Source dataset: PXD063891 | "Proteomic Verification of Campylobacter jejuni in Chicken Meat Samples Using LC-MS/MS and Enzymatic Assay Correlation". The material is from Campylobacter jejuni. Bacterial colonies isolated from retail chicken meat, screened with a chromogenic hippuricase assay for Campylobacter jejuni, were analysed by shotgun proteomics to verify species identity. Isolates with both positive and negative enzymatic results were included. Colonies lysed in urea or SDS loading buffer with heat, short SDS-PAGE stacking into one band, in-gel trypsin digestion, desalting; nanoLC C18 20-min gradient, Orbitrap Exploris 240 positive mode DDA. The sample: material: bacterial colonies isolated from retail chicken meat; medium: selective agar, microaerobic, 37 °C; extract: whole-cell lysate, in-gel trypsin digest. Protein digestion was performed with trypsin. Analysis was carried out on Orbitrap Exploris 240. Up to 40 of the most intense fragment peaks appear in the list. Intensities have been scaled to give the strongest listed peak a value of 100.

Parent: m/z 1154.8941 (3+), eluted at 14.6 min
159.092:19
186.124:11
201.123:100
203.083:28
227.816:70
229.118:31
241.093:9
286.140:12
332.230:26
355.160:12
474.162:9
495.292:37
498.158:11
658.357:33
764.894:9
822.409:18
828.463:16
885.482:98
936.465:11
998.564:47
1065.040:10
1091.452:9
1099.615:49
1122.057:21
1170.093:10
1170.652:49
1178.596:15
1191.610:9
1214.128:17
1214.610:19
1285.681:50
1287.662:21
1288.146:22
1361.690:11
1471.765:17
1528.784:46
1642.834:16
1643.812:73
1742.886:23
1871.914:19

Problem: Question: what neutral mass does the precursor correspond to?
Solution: Computed: 3461.660 Da. Method: (m/z − 1.00728) × 3.

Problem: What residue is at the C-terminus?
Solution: Lysine [K].

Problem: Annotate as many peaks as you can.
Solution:
y3 332.23
y4 495.29
y5 658.36
y7 828.46
y8 885.48
y9 998.56
y10 1099.62
y11 1170.65
y12 1285.68
y13 1471.77
y14 1528.78
y14++ 764.89
y15 1643.81
y15++ 822.41
y16 1742.89
y17 1871.91
y17++ 936.47
y20++ 1065.04
y21++ 1122.06
y22++ 1178.60
y23++ 1214.13
y24++ 1287.66
b2 229.12
b3 286.14
y22-NH3++ 1170.09
a2 201.12
int GK 186.12
int N(deam)GWD 474.16
imm(W) 159.09

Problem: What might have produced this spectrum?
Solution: DLGNGNGNFFALNGSIEVN(deam)GWDATLGGLYYGKK (confident, 99%)

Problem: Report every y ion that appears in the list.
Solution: y3, y4, y5, y7, y8, y9, y10, y11, y12, y13, y14, y15, y16, y17, y20, y21, y22, y23 and y24.

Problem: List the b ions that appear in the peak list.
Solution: b2 and b3.